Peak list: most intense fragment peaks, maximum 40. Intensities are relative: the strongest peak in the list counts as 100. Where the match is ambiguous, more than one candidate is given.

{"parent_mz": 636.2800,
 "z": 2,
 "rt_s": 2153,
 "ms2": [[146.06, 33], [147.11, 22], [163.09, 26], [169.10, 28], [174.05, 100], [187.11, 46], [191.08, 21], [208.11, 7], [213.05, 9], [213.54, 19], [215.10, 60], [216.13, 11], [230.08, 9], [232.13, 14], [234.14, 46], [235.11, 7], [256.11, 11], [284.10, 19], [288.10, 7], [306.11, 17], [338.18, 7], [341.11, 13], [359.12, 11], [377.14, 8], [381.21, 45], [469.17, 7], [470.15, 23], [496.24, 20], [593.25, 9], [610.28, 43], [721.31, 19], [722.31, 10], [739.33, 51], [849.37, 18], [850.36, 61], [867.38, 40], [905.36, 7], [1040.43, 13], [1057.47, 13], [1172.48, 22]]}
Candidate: VDW[Trp->Kynurenin]QENDFSK - 90%
Modifications: oxidation to kynurenine on W3 | Molecular formula: C55H78N14O21 | Mass error: -0.9 ppm | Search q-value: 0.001 | Organism: Homo sapiens | Measured neutral mass: 1270.545 Da | Order not shown by the fragments: none
Fragment matches:
147.11 → y1
187.11 → a2
215.10 → b2
216.13 → y2-18
230.08 → internal ND
234.14 → y2
235.11 → internal FS
306.11 → internal DW[Trp->Kynurenin]
341.11 → internal END-18
359.12 → internal END
377.14 → internal NDF
381.21 → y3
496.24 → y4
593.25 → y5-17
610.28 → y5
721.31 → y6-18
739.33 → y6
849.37 → y7-18
850.36 → y7-17
867.38 → y7
1040.43 → y8-17
1057.47 → y8
1172.48 → y9

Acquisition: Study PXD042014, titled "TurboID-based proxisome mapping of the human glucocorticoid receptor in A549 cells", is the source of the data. Origin (species): Homo sapiens. Experimental condition: strain: A549; material: cells; extract: streptavidin pull-down of biotinylated proteins. The protease here was trypsin. Instrument: Q Exactive HF; fragmentation: HCD.